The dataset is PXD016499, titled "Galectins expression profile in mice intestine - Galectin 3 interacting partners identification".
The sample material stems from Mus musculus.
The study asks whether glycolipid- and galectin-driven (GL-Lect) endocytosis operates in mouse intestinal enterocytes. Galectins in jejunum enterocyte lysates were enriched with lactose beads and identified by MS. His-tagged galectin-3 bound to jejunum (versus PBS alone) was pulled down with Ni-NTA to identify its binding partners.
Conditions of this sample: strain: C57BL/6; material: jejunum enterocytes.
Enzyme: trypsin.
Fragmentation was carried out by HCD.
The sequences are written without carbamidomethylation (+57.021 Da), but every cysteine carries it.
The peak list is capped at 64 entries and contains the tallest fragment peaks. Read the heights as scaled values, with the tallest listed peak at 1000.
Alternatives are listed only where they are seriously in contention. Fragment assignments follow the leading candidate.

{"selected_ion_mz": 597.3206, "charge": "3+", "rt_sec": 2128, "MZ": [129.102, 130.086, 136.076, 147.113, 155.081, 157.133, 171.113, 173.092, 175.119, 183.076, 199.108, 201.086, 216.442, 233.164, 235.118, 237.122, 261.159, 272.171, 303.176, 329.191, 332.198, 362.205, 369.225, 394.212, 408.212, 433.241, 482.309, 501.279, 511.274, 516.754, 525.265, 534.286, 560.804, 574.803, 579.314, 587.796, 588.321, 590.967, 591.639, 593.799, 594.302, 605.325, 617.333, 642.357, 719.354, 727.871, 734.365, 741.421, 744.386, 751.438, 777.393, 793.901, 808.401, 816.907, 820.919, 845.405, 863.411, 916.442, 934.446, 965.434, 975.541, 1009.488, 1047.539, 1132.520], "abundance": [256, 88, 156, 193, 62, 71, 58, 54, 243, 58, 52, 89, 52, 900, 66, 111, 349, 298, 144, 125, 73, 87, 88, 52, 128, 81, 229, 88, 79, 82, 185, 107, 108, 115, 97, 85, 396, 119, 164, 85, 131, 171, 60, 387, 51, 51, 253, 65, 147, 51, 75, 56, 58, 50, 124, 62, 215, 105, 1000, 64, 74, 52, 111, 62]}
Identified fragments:
175.119 y1
303.176 y2
642.357 y5
741.421 y6
975.541 y8
408.212 b6(2+)
525.265 b8(2+)
574.803 b9(2+)
744.386 b12(2+)
362.205 y6-18(2+)
516.754 b8-17(2+)
591.639 p-17(3+)
Rank 1: RRFPEEPHVPLEQR
Match probability: 90%
Modified residues: none | Calculated mass: 1788.9383 Da | Mass error: +0.9 ppm | Cleavages seen: 5 of 13 | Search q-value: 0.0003 | Protein's organism: Mus musculus | Neutral mass: 1788.940 Da
Probable second peptide in the scan: FIAEEATASGAK (2+), giving y1 147.113, b2 261.159, b3 332.198, y5 433.241, y6 534.286, y7 605.325, y8 734.365, y9 863.411, y10 934.446